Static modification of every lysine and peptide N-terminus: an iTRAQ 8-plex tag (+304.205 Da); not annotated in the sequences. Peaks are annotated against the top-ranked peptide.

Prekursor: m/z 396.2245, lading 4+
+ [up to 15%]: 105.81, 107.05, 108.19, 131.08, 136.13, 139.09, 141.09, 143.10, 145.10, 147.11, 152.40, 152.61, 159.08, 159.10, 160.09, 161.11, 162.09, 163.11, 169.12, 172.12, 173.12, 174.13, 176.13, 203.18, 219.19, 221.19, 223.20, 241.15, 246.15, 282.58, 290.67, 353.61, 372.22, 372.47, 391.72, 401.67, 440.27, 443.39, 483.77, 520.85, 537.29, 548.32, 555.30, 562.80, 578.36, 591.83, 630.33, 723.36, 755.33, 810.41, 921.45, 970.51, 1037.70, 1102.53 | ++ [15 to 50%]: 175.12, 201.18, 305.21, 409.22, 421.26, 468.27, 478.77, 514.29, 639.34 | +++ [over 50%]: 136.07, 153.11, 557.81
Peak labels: 175.12: y1+, 246.15: y2+, 409.22: y3+, 421.26: y4++, 478.77: y5++, 514.29: y6++, 557.81: y7++, 468.27: b1+, 555.30: b2+, 537.29: b2-H2O+, 723.36: b4-H2O+, 440.27: a1+, 391.72: prec-H2O++++, 131.08: internal SA-CO, 159.08: internal SA, 136.07: imm(Y), 305.21: tag ion
Call: YSADKYAR
P(correct): 99%
Next best: -
Elemental formula: C57[13C]14H112N18[15N]2O20 | Precursor error: -5.2 ppm | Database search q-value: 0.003 | Protein match: Chlorophyll a-b binding protein, chloroplastic (PTTT1_LOCUS40179, A0A8J9X6J9) | Location: 78-85 | Organism: Phaeodactylum tricornutum | Neutral mass: 1580.869 Da | Stretches of unproven order: none

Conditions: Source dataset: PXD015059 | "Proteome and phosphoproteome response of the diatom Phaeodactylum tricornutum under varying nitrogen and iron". The specimen is from Phaeodactylum tricornutum. Recorded for this sample: material: cells. Peptides were produced with trypsin as the protease. Instrument = LTQ Orbitrap Velos.